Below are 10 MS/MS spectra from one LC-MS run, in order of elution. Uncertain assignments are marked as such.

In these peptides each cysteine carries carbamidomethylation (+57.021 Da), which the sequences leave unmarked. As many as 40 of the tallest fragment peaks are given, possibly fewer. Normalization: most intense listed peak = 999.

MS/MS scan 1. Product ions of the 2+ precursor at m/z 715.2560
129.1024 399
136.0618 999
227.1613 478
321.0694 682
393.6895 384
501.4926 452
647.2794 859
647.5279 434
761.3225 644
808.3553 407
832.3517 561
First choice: CCM[+15.9949]EANPECNK picked at isotope +1 (high)
Mods: oxidation on M3 | Theoretical neutral mass: 1427.4938 Da | Order not shown by the fragments: M3-E4, P7-K11
What each peak is: 129.1024 (y1-H2O) | 321.0694 (b2) | 647.2794 (y5) | 761.3225 (y6) | 832.3517 (y7)

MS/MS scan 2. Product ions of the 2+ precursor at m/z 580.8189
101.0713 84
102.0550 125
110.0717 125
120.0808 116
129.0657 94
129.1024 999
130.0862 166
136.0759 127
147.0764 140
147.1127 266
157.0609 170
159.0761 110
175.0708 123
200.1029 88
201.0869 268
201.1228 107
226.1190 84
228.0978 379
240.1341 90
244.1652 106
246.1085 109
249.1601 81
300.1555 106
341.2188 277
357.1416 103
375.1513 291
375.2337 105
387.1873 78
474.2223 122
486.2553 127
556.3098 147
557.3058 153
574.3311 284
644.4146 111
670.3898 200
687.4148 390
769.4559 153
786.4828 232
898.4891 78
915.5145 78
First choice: SSAEVIAQAR[+0.9840]K (moderate); or SSAEVIAQ[+0.9840]ARK (very low)
What each peak is for the first candidate: 101.0713 (imm. Q) | 102.0550 (imm. E) | 129.1024 (y1-H2O) | 130.0862 (y1-NH3) | 147.0764 (a2) | 147.1127 (y1) | 157.0609 (b2-H2O) | 159.0761 (internal SA) | 175.0708 (b2) | 200.1029 (internal AQ) | 201.0869 (internal AE) | 228.0978 (b3-H2O) | 246.1085 (b3) | 300.1555 (internal AEV) | 357.1416 (b4-H2O) | 375.1513 (b4) | 375.2337 (y3) | 387.1873 (internal SAEV) | 474.2223 (b5) | 557.3058 (y5-NH3) | 574.3311 (y5) | 670.3898 (y6-NH3) | 687.4148 (y6) | 769.4559 (y7-NH3) | 786.4828 (y7)

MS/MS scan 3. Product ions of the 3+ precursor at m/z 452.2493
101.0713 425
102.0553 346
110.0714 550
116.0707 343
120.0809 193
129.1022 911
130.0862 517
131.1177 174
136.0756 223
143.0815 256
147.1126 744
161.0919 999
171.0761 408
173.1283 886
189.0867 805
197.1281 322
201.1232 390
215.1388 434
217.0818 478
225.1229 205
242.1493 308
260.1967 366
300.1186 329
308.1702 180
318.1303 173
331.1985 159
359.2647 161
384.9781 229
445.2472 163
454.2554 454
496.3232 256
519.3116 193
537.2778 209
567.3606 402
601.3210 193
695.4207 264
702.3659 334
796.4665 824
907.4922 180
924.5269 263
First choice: TSELQTQAHVIK (very high)
Mods: none | Theoretical neutral mass: 1353.7252 Da | Specificity: one end was not made by the enzyme | Order not shown by the fragments: T1-S2
What each peak is: 101.0713 (imm. Q) | 102.0553 (imm. E) | 110.0714 (imm. H) | 129.1022 (y1-H2O) | 130.0862 (y1-NH3) | 147.1126 (y1) | 161.0919 (a2) | 171.0761 (b2-H2O) | 189.0867 (b2) | 217.0818 (internal SE) | 242.1493 (internal LQ) | 260.1967 (y2) | 300.1186 (b3-H2O) | 308.1702 (internal AHV) | 318.1303 (b3) | 359.2647 (y3) | 454.2554 (y8-NH3^2) | 496.3232 (y4) | 519.3116 (y9^2) | 567.3606 (y5) | 695.4207 (y6) | 796.4665 (y7) | 907.4922 (y8-NH3) | 924.5269 (y8)

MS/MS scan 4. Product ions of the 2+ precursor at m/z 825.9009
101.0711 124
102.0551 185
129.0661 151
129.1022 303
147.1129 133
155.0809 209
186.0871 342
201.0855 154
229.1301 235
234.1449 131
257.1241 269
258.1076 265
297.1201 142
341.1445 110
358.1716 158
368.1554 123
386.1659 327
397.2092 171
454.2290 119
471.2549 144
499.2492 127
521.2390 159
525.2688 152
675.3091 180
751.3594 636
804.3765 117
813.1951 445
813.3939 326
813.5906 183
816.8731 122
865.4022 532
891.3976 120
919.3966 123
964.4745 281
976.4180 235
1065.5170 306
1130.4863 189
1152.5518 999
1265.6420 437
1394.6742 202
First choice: GAGAEISTVNPEQYSK (very high)
Mods: none | Theoretical neutral mass: 1649.7897 Da | Specificity: one end was not made by the enzyme | Order not shown by the fragments: G1-A2, P11-E12
What each peak is: 101.0711 (a2) | 102.0551 (imm. E) | 129.0661 (b2) | 129.1022 (y1-H2O) | 147.1129 (y1) | 186.0871 (b3) | 201.0855 (internal AE) | 229.1301 (a4) | 234.1449 (y2) | 257.1241 (b4) | 258.1076 (internal EQ) | 341.1445 (internal NPE) | 358.1716 (a5) | 368.1554 (b5-H2O) | 386.1659 (b5) | 397.2092 (y3) | 471.2549 (a6) | 499.2492 (b6) | 525.2688 (y4) | 751.3594 (y6) | 865.4022 (y7) | 964.4745 (y8) | 1065.5170 (y9) | 1152.5518 (y10) | 1265.6420 (y11) | 1394.6742 (y12)

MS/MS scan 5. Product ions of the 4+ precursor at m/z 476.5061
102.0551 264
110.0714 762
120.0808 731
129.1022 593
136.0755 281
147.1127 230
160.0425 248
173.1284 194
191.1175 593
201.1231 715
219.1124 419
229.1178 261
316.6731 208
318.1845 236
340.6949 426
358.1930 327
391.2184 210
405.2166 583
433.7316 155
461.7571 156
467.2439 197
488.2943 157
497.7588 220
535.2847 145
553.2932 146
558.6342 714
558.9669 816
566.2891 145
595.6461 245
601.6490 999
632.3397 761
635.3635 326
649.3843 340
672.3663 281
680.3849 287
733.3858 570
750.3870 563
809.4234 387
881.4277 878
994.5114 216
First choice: VETSRVVHIMDFQRGK picked at isotope +1 (very high)
Mods: none | Theoretical neutral mass: 1900.9942 Da | Order not shown by the fragments: T3-V6, Q13-G15
What each peak is: 102.0551 (imm. E) | 110.0714 (imm. H) | 120.0808 (imm. F) | 129.1022 (y1-H2O) | 147.1127 (y1) | 201.1231 (a2) | 229.1178 (b2) | 318.1845 (y5^2) | 488.2943 (y4) | 497.7588 (y8^2) | 558.6342 (y14^3) | 558.9669 (y14^3 isotope) | 566.2891 (y9^2) | 601.6490 (y15^3) | 635.3635 (y5) | 672.3663 (b6) | 750.3870 (y6) | 881.4277 (y7) | 994.5114 (y8)

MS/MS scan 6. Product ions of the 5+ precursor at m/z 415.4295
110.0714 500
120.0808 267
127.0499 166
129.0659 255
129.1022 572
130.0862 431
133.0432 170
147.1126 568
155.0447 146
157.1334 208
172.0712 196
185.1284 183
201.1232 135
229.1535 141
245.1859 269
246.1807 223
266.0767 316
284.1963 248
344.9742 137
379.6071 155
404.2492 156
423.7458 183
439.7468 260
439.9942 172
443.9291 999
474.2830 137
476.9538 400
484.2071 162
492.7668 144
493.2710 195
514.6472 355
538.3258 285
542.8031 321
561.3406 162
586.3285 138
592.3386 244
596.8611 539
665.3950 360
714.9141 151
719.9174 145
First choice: NGQCALVHAALRGHLEVVK picked at isotope +1 (very high)
Mods: only the fixed ones | Theoretical neutral mass: 2071.1109 Da | Order not shown by the fragments: N1-G2, Q3-C4, A10-V17
What each peak is: 110.0714 (imm. H) | 129.1022 (y1-H2O) | 130.0862 (y1-NH3) | 133.0432 (imm. C(cam)) | 147.1126 (y1) | 155.0447 (b2-NH3) | 157.1334 (internal AL-CO) | 172.0712 (b2) | 185.1284 (internal AL) | 229.1535 (y2-NH3) | 246.1807 (y2) | 284.1963 (internal ALV) | 443.9291 (y12^3) | 476.9538 (y13^3) | 514.6472 (y14^3) | 538.3258 (y15^3) | 561.3406 (y10^2) | 596.8611 (y11^2) | 665.3950 (y12^2)

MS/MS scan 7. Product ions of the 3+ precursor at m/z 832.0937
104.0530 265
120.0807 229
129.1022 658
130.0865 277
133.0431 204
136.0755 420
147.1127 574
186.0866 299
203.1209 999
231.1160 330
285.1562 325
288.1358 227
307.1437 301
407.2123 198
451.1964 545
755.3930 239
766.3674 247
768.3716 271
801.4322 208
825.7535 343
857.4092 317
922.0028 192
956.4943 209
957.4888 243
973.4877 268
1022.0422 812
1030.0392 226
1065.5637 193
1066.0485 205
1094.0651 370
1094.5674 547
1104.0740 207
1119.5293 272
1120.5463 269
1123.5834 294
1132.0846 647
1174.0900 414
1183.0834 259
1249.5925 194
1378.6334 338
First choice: MVGFIIGRGGEQISRIQAESGCK picked at isotope +1 (high)
Mods: only the fixed ones | Theoretical neutral mass: 2492.2628 Da | Order not shown by the fragments: M1-V2, I6-R15, I16-Q17, A18-E19
What each peak is: 104.0530 (imm. M) | 120.0807 (imm. F) | 129.1022 (y1-H2O) | 130.0865 (y1-NH3) | 133.0431 (imm. C(cam)) | 147.1127 (y1) | 203.1209 (a2) | 231.1160 (b2) | 288.1358 (b3) | 307.1437 (y2) | 451.1964 (y4) | 801.4322 (b15^2) | 825.7535 (precursor-H2O^3) | 922.0028 (b17^2) | 973.4877 (y18^2) | 1022.0422 (b19^2) | 1030.0392 (y19^2) | 1065.5637 (b20^2) | 1094.0651 (b21^2) | 1094.5674 (y20-H2O^2) | 1132.0846 (y21^2) | 1174.0900 (b22^2)

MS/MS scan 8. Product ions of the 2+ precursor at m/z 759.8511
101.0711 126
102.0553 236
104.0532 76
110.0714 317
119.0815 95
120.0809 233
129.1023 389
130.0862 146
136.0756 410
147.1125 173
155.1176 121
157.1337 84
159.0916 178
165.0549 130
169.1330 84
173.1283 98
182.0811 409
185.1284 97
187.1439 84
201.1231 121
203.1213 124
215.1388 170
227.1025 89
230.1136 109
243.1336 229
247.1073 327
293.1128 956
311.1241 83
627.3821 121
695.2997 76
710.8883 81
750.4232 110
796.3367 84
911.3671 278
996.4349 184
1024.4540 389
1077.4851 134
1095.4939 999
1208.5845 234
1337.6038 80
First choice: VDIDDHTDLAIEY (very high)
Mods: none | Theoretical neutral mass: 1517.6886 Da | Specificity: one end was not made by the enzyme | Order not shown by the fragments: V1-H6
What each peak is: 102.0553 (imm. E) | 110.0714 (imm. H) | 136.0756 (imm. Y) | 157.1337 (internal LA-CO) | 182.0811 (y1) | 185.1284 (internal LA) | 215.1388 (internal IE-CO) | 243.1336 (internal IE) | 293.1128 (y2-H2O) | 311.1241 (y2) | 695.2997 (b6) | 796.3367 (b7) | 911.3671 (b8) | 1024.4540 (b9) | 1077.4851 (b10-H2O) | 1095.4939 (b10) | 1208.5845 (b11) | 1337.6038 (b12)

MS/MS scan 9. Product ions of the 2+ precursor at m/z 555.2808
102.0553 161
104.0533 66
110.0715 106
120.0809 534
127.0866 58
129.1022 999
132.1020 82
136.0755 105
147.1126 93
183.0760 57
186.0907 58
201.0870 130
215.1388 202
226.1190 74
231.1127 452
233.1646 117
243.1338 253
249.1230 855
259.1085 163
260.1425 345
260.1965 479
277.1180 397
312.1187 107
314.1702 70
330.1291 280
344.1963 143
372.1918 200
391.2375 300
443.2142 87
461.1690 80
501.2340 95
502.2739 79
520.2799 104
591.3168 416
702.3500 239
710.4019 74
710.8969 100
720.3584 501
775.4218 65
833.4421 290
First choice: EFIEAEMKL (very high)
Mods: none | Theoretical neutral mass: 1108.5474 Da | Specificity: one end was not made by the enzyme | Order not shown by the fragments: E1-F2
What each peak is: 102.0553 (a1) | 104.0533 (imm. M) | 120.0809 (imm. F) | 132.1020 (y1) | 183.0760 (internal EA-H2O) | 201.0870 (internal EA) | 215.1388 (internal IE-CO) | 243.1338 (internal IE) | 249.1230 (a2) | 259.1085 (b2-H2O) | 260.1425 (internal MK) | 260.1965 (y2) | 277.1180 (b2) | 312.1187 (internal EAE-H2O) | 314.1702 (internal IEA) | 330.1291 (internal EAE) | 372.1918 (b3-H2O) | 391.2375 (y3) | 443.2142 (internal IEAE) | 461.1690 (internal EAEM) | 501.2340 (b4-H2O) | 502.2739 (y4-H2O) | 520.2799 (y4) | 591.3168 (y5) | 702.3500 (y6-H2O) | 720.3584 (y6) | 833.4421 (y7)

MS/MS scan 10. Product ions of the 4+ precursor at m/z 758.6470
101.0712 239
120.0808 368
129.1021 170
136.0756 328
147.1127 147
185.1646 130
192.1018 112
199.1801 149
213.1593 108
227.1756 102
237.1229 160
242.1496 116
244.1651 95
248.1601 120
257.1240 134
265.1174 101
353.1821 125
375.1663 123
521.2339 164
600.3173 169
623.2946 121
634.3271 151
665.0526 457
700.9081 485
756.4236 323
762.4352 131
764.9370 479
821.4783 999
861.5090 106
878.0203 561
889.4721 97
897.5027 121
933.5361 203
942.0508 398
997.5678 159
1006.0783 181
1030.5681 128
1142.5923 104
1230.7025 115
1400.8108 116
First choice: VERNPPAFTELQLPRYIMAGFPVCPK picked at isotope +1 (low)
What each peak is: 101.0712 (imm. Q) | 120.0808 (imm. F) | 129.1021 (y1-H2O) | 136.0756 (imm. Y) | 147.1127 (y1) | 244.1651 (y2) | 600.3173 (y5) | 1142.5923 (b20^2)

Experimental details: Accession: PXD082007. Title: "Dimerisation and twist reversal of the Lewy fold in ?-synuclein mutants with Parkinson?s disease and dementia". The sample was obtained from Homo sapiens. Recorded for this sample: material: brain; extract: sarkosyl-insoluble fraction; method: label-free LC-MS/MS, Q Exactive Plus. The protease here was trypsin. Which fragmentation method? HCD.